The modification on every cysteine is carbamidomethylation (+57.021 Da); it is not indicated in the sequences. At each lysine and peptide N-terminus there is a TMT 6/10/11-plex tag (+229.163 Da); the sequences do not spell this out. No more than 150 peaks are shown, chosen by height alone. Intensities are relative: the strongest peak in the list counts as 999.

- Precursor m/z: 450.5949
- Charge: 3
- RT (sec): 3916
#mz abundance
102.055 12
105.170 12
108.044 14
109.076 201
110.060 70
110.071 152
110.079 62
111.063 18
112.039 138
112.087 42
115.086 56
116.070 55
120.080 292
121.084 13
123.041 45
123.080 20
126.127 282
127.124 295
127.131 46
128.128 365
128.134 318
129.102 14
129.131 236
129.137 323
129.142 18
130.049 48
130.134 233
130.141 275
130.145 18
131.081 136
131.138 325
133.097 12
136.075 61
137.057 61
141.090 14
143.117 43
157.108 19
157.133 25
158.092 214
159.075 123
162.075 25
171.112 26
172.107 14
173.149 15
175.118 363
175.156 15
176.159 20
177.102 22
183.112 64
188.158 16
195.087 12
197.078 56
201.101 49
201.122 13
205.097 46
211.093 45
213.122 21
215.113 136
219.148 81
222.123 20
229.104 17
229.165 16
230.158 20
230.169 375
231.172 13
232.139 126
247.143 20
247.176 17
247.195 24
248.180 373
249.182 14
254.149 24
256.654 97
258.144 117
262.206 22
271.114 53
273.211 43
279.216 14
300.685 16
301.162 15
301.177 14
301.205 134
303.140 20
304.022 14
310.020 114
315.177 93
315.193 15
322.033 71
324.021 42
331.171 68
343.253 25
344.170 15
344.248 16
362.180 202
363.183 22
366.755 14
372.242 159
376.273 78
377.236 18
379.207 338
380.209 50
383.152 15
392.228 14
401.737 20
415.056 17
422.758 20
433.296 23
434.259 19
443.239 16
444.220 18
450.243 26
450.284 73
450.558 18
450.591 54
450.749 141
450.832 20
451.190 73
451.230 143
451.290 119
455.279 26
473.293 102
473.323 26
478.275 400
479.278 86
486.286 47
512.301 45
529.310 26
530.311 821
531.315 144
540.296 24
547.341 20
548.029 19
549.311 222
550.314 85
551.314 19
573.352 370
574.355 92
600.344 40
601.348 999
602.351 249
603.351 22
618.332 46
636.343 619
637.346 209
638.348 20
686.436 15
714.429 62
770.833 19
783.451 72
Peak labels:
175.118  y1 +R
232.139  y2 +G
379.207  y3 +F
478.275  y4 +V
549.311  y5 +A
636.343  y6 +S
301.205  b1 +A
372.242  b2 +A
473.293  b3 +T
530.311  b4 +G
601.348  b5 +A
714.429  b6 +I
157.108  y1-H2O
158.092  y1-NH3
215.113  y2-NH3
362.180  y3-NH3
618.332  y6-H2O
455.279  b3-H2O
512.301  b4-H2O
783.451  b7-H2O
273.211  a1
344.248  a2
573.352  a5
686.436  a6
450.591  prec+++
131.081  internal TG-CO
143.117  internal AV-CO
159.075  internal TG
171.112  internal AV
177.102  internal FG-CO
183.112  internal IS-H2O
201.122  internal IS
205.097  internal FG
219.148  internal VF-CO
247.143  internal VF
258.144  internal SAV
112.087  imm. R-NH3
120.080  imm. F
230.169  cleaved tag
126.127  reporter ion
127.124  reporter ion
127.131  reporter ion
128.128  reporter ion
128.134  reporter ion
129.131  reporter ion
129.137  reporter ion
129.142  reporter ion
130.134  reporter ion
130.141  reporter ion
130.145  reporter ion
131.138  reporter ion
121.084  imm. F 13C
231.172  cleaved tag 13C
363.183  y3-NH3 13C
380.209  y3 13C
479.278  y4 13C
531.315  b4 13C
550.314  y5 13C
551.314  y5 13C2
574.355  a5 13C
602.351  b5 13C
603.351  b5 13C2
637.346  y6 13C
638.348  y6 13C2
Top hit: AATGAISAVFGR
Match probability: 99%
Modifications: only the fixed ones
Formula: C57[13C]4H101N16[15N]O17
Precursor mass error: -2.8 ppm
Bond coverage: 11 of 11
Protein: Transformation/transcription domain-associated protein (Trrap, Q80YV3)
Order not shown by the fragments: none

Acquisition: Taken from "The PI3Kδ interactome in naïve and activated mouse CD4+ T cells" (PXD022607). Taxon: Mus musculus. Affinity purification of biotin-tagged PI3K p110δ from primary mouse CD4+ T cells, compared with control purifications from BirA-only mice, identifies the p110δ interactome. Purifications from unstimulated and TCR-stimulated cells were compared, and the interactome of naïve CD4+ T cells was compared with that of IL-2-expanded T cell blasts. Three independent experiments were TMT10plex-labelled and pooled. The sample: material: CD4+ T cell blasts; extract: streptavidin affinity purification; mixed: p110δ-AviTag vs control pull-down, unstimulated vs TCR-stimulated. Digestion of the proteins employed trypsin. Spectra from Q Exactive Plus, fragmentation method HCD.